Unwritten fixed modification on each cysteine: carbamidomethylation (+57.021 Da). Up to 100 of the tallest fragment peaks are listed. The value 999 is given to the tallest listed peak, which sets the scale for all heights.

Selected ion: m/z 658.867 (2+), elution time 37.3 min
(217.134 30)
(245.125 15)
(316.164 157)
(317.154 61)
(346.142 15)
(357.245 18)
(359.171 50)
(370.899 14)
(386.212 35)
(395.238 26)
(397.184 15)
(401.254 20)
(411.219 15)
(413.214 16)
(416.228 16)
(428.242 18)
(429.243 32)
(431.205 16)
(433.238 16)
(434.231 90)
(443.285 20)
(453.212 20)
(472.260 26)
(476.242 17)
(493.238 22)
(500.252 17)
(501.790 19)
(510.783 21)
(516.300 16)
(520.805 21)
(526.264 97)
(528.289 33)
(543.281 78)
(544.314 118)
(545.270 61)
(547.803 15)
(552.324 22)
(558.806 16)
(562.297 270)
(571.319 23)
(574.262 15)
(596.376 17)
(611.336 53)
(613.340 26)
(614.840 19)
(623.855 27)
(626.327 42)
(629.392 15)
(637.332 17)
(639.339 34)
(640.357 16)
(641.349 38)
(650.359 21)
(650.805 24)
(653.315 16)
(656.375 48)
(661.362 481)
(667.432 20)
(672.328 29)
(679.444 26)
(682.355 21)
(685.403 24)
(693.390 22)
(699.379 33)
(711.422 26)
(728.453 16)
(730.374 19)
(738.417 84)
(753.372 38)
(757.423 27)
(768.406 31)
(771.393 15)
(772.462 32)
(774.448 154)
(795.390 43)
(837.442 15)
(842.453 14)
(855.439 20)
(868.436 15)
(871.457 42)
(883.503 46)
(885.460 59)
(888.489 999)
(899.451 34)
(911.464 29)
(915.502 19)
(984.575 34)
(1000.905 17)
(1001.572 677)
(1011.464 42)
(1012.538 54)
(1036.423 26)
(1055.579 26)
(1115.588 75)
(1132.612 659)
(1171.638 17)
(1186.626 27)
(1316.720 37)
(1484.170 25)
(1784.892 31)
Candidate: AIMLNLVQWTK
Reliability: 0.99
Competing matches: nothing close
Theoretical neutral mass: 1315.7322 Da
Matched intensity: 65%
Bonds covered: 7 of 10
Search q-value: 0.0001
Source protein: Vacuolar protein sorting-associated protein 1 (PDIGIT_LOCUS2932, A0A9W4U4V0)
Measured neutral mass: 1315.719 Da
Marked peaks:
y4: 562.30
y5: 661.36
y6: 774.45
y7: 888.49
y8: 1001.57
y9: 1132.61
b3: 316.16
b6: 656.38
b8: 883.50
y3-H2O: 416.23
y4-NH3: 545.27
y6-NH3: 757.42
y7-NH3: 871.46
y9-NH3: 1115.59
y10-NH3(2+): 614.84
b5-NH3: 526.26
b7-NH3: 738.42
prec-NH3(2+): 650.36
int. MLN: 359.17
int. IMLN: 472.26

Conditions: Sample organism: Periconia digitata. The proteins had been digested by trypsin. MS instrument: timsTOF Pro.